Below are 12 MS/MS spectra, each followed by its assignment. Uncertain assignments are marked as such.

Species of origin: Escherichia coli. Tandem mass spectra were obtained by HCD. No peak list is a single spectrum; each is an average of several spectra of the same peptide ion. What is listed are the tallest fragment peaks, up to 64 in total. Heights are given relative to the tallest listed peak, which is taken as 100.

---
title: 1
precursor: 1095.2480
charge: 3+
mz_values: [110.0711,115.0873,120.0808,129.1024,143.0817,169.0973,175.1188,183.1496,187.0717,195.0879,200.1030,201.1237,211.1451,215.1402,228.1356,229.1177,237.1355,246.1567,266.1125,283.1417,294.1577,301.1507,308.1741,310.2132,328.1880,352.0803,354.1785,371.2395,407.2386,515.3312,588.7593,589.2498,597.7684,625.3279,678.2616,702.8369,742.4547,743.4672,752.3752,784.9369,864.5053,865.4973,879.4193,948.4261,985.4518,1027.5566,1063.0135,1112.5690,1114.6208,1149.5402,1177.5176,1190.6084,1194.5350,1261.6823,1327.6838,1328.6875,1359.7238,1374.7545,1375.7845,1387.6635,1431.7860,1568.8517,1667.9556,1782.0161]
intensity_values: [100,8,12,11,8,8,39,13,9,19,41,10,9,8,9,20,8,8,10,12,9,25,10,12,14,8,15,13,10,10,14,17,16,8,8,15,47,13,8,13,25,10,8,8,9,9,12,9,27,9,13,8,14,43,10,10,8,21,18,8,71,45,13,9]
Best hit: AQTAQNQHNNSPIVLVHGLFGSLDNLGVLAR
How sure: 90%
Molecular formula: C143H231N45O44
Fragment matches: 110.0711 = imm. H, 120.0808 = imm. F, 175.1188 = y1, 183.1496 = internal PI-CO, 195.0879 = internal HG, 200.1030 = b2, 201.1237 = internal SL, 211.1451 = internal PI, 228.1356 = internal NL, 229.1177 = internal LD, 237.1355 = internal VH, 246.1567 = y2, 283.1417 = b3-H2O, 294.1577 = internal VHG, 301.1507 = b3, 308.1741 = internal HGL, 310.2132 = internal PIV, 354.1785 = b4-H2O, 407.2386 = internal LVHG, 515.3312 = y5, 588.7593 = b11-H2O^2, 589.2498 = b11-NH3^2, 597.7684 = b11^2, 702.8369 = b13^2, 742.4547 = y7, 743.4672 = y7 M+1, 752.3752 = b14^2, 784.9369 = y15^2, 879.4193 = b8, 1114.6208 = y11, 1177.5176 = b11-NH3, 1194.5350 = b11, 1261.6823 = y12, 1328.6875 = b25^2, 1374.7545 = y13, 1387.6635 = b13-NH3, 1431.7860 = y14, 1568.8517 = y15, 1667.9556 = y16

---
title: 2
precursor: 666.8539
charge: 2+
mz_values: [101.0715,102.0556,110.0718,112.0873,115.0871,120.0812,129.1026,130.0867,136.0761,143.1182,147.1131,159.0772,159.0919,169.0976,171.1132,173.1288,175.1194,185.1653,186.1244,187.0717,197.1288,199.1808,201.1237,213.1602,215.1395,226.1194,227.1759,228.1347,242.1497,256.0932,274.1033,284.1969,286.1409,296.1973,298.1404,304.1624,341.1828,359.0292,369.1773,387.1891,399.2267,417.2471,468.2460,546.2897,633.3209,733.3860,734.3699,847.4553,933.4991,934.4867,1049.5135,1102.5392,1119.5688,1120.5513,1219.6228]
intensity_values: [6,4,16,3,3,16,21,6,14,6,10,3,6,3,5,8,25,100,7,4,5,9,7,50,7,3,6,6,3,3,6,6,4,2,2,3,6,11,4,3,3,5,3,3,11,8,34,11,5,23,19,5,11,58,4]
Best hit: LVADSITSQ(+0.98)LER
How sure: 99%
Molecular formula: C56H97N15O22
Fragment matches: 102.0556 = imm. E, 112.0873 = imm. R-NH3, 143.1182 = internal VA-CO, 159.0772 = internal AD-CO, 171.1132 = internal VA, 173.1288 = internal SI-CO, 175.1194 = y1, 185.1653 = a2, 187.0717 = internal AD, 197.1288 = internal IT-H2O, 201.1237 = internal SI, 213.1602 = b2, 215.1395 = internal IT, 256.0932 = internal ADS-H2O, 274.1033 = internal ADS, 284.1969 = b3, 286.1409 = internal VAD, 304.1624 = y2, 387.1891 = internal ADSI, 399.2267 = b4, 417.2471 = y3, 468.2460 = b5-H2O, 546.2897 = y4, 633.3209 = y5, 734.3699 = y6, 847.4553 = y7, 934.4867 = y8, 1049.5135 = y9, 1102.5392 = y10-H2O, 1120.5513 = y10, 1219.6228 = y11

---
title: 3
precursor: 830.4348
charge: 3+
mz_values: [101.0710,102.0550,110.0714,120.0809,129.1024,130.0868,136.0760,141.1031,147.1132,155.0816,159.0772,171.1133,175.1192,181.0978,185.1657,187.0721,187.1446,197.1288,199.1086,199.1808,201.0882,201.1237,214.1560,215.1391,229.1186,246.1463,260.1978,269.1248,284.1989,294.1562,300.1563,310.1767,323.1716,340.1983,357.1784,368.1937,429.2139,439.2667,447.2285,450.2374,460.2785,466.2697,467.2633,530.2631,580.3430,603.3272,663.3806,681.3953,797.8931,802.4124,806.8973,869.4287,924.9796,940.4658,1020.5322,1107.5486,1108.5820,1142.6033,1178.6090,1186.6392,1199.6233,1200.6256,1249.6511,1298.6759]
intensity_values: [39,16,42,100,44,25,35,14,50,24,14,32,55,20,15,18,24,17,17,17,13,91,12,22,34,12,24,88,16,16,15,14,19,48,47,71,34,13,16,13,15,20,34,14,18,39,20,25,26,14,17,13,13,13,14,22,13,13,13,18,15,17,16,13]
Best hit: DIQLATPPQVGAPATEYAALAELK plus a sodium ion in place of a proton (+21.982 Da), site not determined
How sure: 60%
Fragment matches: 101.0710 = imm. Q, 102.0550 = imm. E, 129.1024 = y1-H2O, 130.0868 = y1-NH3, 136.0760 = imm. Y, 147.1132 = y1, 201.1237 = a2, 229.1186 = b2, 260.1978 = y2, 357.1784 = b3, 1298.6759 = y12

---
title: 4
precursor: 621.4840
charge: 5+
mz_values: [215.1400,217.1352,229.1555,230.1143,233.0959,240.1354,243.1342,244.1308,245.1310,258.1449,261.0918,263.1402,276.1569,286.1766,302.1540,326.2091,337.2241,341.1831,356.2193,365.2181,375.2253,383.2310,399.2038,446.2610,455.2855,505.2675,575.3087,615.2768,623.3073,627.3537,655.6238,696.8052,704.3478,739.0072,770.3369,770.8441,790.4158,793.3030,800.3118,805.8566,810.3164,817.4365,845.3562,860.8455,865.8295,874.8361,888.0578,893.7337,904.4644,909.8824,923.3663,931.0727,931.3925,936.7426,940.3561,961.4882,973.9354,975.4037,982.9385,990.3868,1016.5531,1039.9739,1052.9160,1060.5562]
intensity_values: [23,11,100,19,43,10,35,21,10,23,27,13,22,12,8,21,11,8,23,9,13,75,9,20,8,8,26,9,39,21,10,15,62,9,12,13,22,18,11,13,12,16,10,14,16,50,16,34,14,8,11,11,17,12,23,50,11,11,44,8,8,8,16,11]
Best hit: GIM(+15.99)EGEYDHLPEQAFYM(+15.99)VGSIEEAVEK
How sure: 65%
Close rivals: GIMEGEYDHLP(+15.99)EQAFYM(+15.99)VGSIEEAVEK (10%); GIMEGEYDH(+15.99)LPEQAFYM(+15.99)VGSIEEAVEK (5%)
The peaks do not settle the modification site.
Fragment matches (best match): 258.1449 = y2-H2O, 276.1569 = y2, 375.2253 = y3, 446.2610 = y4, 575.3087 = y5, 704.3478 = y6, 817.4365 = y7, 904.4644 = y8, 961.4882 = y9, 1060.5562 = y10

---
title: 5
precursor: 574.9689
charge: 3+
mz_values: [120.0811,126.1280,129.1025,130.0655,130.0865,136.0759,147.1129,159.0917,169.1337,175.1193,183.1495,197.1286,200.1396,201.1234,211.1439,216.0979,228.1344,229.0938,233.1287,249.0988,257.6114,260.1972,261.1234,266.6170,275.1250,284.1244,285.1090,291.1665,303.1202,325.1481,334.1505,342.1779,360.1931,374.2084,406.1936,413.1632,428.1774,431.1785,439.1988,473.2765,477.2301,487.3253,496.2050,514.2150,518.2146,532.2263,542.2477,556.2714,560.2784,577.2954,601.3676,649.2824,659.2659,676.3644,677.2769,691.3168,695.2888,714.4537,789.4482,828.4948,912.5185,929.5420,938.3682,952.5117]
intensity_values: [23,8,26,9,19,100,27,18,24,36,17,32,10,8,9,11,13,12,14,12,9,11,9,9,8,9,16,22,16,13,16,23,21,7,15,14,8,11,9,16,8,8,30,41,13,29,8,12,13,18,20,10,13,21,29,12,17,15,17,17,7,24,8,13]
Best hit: (+27.99)-HHQTYVTNLNNLIK
How sure: 99%
Molecular formula: C76H119N23O23
Fragment matches: 129.1025 = y1-H2O, 130.0865 = y1-NH3, 136.0759 = imm. Y, 147.1129 = y1, 200.1396 = internal NL-CO, 201.1234 = internal VT, 216.0979 = internal TN, 228.1344 = internal NL, 229.0938 = internal NN, 257.6114 = b4-H2O^2, 260.1972 = y2, 266.6170 = b4^2, 275.1250 = a2, 285.1090 = b2-H2O, 303.1202 = b2, 342.1779 = internal NLN, 431.1785 = b3, 439.1988 = b7-H2O^2, 487.3253 = y4, 514.2150 = b4-H2O, 532.2263 = b4, 601.3676 = y5, 677.2769 = b5-H2O, 695.2888 = b5, 714.4537 = y6, 828.4948 = y7, 912.5185 = y8-NH3, 929.5420 = y8

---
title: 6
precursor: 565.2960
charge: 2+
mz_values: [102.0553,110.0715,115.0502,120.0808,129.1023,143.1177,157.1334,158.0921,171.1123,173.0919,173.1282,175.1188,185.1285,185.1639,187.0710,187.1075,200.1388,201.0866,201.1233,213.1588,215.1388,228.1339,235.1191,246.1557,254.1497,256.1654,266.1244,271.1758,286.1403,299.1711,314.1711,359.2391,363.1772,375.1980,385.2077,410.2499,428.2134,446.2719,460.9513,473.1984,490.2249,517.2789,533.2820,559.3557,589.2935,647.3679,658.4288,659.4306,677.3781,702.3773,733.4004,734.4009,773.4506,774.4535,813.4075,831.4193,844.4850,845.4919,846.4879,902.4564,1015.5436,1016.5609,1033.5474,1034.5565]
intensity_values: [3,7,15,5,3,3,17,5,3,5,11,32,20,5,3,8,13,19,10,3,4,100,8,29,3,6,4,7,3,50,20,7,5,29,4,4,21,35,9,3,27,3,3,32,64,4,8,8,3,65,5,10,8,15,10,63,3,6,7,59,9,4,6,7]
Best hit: (+43.01)-ALAEIVDEAR
How sure: 99%
Molecular formula: C47H80N14O18
Fragment matches: 102.0553 = imm. E, 115.0502 = b1, 157.1334 = internal LA-CO, 158.0921 = y1-NH3, 173.0919 = internal AE-CO, 175.1188 = y1, 185.1285 = internal LA, 185.1639 = internal IV-CO, 200.1388 = a2, 201.0866 = internal AE, 213.1588 = internal IV, 228.1339 = b2, 246.1557 = y2, 271.1758 = a3, 299.1711 = b3, 314.1711 = internal LAE, 375.1980 = y3, 428.2134 = b4, 473.1984 = y4-NH3, 490.2249 = y4, 589.2935 = y5, 702.3773 = y6, 813.4075 = y7-H2O, 831.4193 = y7, 902.4564 = y8, 1015.5436 = y9, 1016.5609 = y9 M+1

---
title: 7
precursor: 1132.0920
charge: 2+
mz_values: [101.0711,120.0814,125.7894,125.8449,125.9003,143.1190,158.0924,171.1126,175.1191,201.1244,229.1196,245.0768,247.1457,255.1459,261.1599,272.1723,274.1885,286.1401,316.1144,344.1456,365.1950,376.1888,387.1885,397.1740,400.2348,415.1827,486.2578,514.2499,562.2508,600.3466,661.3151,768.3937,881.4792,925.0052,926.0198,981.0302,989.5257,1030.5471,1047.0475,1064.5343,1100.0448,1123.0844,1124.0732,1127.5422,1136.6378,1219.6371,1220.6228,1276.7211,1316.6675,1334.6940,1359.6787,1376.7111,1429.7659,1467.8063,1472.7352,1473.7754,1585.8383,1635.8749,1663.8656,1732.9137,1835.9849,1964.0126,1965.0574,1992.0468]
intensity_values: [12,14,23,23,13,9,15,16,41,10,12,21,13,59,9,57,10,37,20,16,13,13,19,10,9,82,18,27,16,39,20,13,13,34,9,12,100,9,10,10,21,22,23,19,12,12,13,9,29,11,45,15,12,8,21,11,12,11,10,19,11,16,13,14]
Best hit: VADEVFILPLNAVMESLQPR, carrying a sodium ion in place of a proton (+21.982 Da) at an undetermined site
How sure: 99%
Fragment matches: 101.0711 = imm. Q, 120.0814 = imm. F, 143.1190 = a2, 158.0924 = y1-NH3, 171.1126 = b2, 175.1191 = y1, 201.1244 = internal SL, 229.1196 = internal EV, 245.0768 = internal DE, 247.1457 = internal VF, 255.1459 = y2-NH3, 261.1599 = internal FI, 272.1723 = y2, 286.1401 = b3, 316.1144 = internal ADE, 344.1456 = internal DEV, 376.1888 = internal EVF, 387.1885 = a4, 397.1740 = b4-H2O, 400.2348 = y3, 415.1827 = b4, 486.2578 = a5, 514.2499 = b5, 600.3466 = y5, 661.3151 = b6, 925.0052 = y16^2, 989.5257 = y17^2, 1047.0475 = y18^2, 1123.0844 = p-H2O^2, 1359.6787 = y12-NH3, 1376.7111 = y12, 1585.8383 = y14-NH3

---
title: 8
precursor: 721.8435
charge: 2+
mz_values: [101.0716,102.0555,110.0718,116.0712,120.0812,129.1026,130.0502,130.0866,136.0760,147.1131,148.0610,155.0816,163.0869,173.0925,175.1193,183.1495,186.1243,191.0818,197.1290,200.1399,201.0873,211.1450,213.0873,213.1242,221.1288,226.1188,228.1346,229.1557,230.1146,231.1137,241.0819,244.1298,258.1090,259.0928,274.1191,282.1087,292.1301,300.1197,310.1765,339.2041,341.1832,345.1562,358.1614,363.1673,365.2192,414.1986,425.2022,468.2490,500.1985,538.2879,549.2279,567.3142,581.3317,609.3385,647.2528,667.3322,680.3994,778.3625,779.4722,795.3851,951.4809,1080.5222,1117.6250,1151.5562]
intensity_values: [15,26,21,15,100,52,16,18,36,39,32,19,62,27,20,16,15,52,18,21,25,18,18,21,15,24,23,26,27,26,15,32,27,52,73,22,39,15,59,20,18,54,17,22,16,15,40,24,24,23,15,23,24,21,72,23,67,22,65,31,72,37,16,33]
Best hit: (+43.01)-FTAEGVQEIDYK
How sure: 99%
Molecular formula: C64H95N15O23
Fragment matches: 101.0716 = imm. Q, 102.0555 = imm. E, 120.0812 = imm. F, 129.1026 = y1-H2O, 130.0866 = y1-NH3, 136.0760 = imm. Y, 147.1131 = y1, 155.0816 = internal TA-H2O, 163.0869 = a1, 173.0925 = internal TA, 191.0818 = b1, 200.1399 = internal VQ-CO, 201.0873 = internal AE, 228.1346 = internal VQ, 230.1146 = internal QE-CO, 258.1090 = internal QE, 274.1191 = b2-H2O, 292.1301 = b2, 310.1765 = y2, 345.1562 = b3-H2O, 358.1614 = internal EID, 363.1673 = b3, 414.1986 = internal EGVQ, 425.2022 = y3, 538.2879 = y4, 549.2279 = b5, 667.3322 = y5, 778.3625 = y6-NH3, 795.3851 = y6, 951.4809 = y8, 1080.5222 = y9, 1151.5562 = y10

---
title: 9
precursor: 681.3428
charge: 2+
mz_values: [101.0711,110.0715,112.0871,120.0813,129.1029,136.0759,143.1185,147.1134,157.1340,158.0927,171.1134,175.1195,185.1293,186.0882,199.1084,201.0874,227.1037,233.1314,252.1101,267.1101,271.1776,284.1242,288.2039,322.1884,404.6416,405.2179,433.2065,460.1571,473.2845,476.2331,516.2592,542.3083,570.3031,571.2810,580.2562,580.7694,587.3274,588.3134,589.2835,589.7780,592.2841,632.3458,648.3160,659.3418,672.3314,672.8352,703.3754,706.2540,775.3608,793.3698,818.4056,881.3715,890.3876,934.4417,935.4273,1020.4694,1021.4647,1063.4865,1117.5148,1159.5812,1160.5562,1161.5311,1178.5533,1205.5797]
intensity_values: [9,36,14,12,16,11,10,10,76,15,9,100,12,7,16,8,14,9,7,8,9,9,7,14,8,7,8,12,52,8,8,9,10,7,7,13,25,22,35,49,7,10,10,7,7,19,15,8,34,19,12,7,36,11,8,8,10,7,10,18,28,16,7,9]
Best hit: AIPEGAVDNGQLR and a sodium ion in place of a proton (+21.982 Da), position not fixed by the fragments
How sure: 99%
Fragment matches: 101.0711 = imm. Q, 112.0871 = imm. R-NH3, 143.1185 = internal AV-CO, 157.1340 = a2, 158.0927 = y1-NH3, 171.1134 = internal AV, 175.1195 = y1, 185.1293 = b2, 186.0882 = internal GQ, 271.1776 = y2-NH3, 288.2039 = y2, 405.2179 = a4, 433.2065 = b4, 473.2845 = y4, 570.3031 = y5-NH3, 580.7694 = y11-NH3^2, 587.3274 = y5, 589.2835 = y11^2, 589.7780 = y11^2 M+1, 672.8352 = p-NH3^2, 775.3608 = b8, 1063.4865 = y10-NH3

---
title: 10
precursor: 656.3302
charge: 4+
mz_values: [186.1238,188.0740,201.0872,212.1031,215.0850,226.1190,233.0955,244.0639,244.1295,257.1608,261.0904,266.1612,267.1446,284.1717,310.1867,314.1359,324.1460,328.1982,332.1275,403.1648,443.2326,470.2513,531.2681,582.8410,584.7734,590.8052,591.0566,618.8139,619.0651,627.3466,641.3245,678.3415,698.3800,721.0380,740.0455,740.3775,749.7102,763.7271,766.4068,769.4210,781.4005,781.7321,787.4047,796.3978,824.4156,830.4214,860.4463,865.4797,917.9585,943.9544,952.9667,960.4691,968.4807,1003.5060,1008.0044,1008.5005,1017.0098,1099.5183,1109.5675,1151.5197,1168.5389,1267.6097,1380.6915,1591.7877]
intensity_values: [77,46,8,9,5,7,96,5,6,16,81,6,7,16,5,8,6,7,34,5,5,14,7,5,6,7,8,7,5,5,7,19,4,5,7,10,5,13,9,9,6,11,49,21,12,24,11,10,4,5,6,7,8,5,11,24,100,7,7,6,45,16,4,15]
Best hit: MEAAGKPTDKPNLVCGPVQICWHK
How sure: 60%
Fragment matches: 233.0955 = a2, 257.1608 = internal AGK, 261.0904 = b2, 266.1612 = y2-H2O, 267.1446 = y2-NH3, 284.1717 = y2, 314.1359 = internal PTD, 328.1982 = internal AAGK, 332.1275 = b3, 403.1648 = b4, 470.2513 = y3, 960.4691 = b19-NH3^2, 1017.0098 = b20-NH3^2

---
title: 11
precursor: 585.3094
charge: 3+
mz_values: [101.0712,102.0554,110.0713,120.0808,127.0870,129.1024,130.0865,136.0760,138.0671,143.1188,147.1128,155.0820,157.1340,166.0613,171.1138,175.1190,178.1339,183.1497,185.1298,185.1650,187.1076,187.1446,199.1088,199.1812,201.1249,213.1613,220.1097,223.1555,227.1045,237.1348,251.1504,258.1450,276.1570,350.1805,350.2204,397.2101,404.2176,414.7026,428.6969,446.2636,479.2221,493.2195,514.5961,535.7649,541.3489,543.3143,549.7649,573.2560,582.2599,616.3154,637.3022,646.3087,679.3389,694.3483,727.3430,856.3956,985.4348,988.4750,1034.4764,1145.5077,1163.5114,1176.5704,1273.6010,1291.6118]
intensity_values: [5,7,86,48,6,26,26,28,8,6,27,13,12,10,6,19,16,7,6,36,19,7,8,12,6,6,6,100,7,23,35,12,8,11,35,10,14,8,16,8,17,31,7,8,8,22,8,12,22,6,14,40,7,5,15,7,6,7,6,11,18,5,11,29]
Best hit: LVHIPEEELLPGLEK and a potassium ion in place of a proton (+37.956 Da), position not fixed by the fragments
How sure: 99%
Fragment matches: 102.0554 = imm. E, 110.0713 = imm. H, 127.0870 = internal PG-CO, 129.1024 = y1-H2O, 130.0865 = y1-NH3, 143.1188 = internal GL-CO, 147.1128 = y1, 155.0820 = internal PG, 171.1138 = internal GL, 185.1650 = a2, 213.1613 = b2, 223.1555 = b4-H2O^2, 237.1348 = internal VH, 251.1504 = internal HI, 258.1450 = y2-H2O, 276.1570 = y2, 350.2204 = b3, 397.2101 = internal PGLE, 428.6969 = b7^2, 446.2636 = y4, 493.2195 = b8^2, 514.5961 = y13^3, 543.3143 = y5, 549.7649 = b9^2, 637.3022 = y11-H2O^2, 646.3087 = y11^2, 694.3483 = y12-NH3^2, 727.3430 = b6, 856.3956 = b7, 985.4348 = b8, 1176.5704 = y10-H2O, 1273.6010 = y11-H2O, 1291.6118 = y11

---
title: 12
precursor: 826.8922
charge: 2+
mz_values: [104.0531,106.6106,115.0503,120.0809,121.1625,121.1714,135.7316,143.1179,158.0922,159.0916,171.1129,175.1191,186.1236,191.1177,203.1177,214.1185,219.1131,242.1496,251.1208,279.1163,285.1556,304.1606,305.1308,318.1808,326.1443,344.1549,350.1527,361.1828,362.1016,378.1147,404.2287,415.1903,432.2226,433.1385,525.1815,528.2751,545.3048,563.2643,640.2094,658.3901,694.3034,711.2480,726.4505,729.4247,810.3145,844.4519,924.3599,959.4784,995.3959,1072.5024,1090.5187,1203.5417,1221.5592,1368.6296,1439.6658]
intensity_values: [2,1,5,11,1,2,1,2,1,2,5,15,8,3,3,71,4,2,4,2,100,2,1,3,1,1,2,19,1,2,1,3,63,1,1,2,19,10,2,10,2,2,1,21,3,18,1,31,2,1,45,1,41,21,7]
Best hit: (+43.01)-AVAFMMDDALLAGER
How sure: 99%
Molecular formula: C70H113N19O23S2
Fragment matches: 104.0531 = imm. M, 115.0503 = b1, 120.0809 = imm. F, 143.1179 = internal VA-CO, 158.0922 = y1-NH3, 171.1129 = internal VA, 175.1191 = y1, 186.1236 = a2, 191.1177 = internal AF-CO, 214.1185 = b2, 219.1131 = internal AF, 242.1496 = internal LAG, 251.1208 = internal FM-CO, 279.1163 = internal FM, 285.1556 = b3, 304.1606 = y2, 318.1808 = internal VAF, 344.1549 = y3-NH3, 350.1527 = internal AFM, 361.1828 = y3, 362.1016 = internal MDD, 378.1147 = internal MMD, 404.2287 = a4, 415.1903 = y4-NH3, 432.2226 = b4, 433.1385 = internal MDDA, 525.1815 = internal FMMD, 528.2751 = y5-NH3, 545.3048 = y5, 563.2643 = b5, 658.3901 = y6, 694.3034 = b6, 729.4247 = y7, 844.4519 = y8, 924.3599 = b8, 959.4784 = y9, 995.3959 = b9, 1072.5024 = y10-H2O, 1090.5187 = y10, 1221.5592 = b11, 1368.6296 = y12, 1439.6658 = y13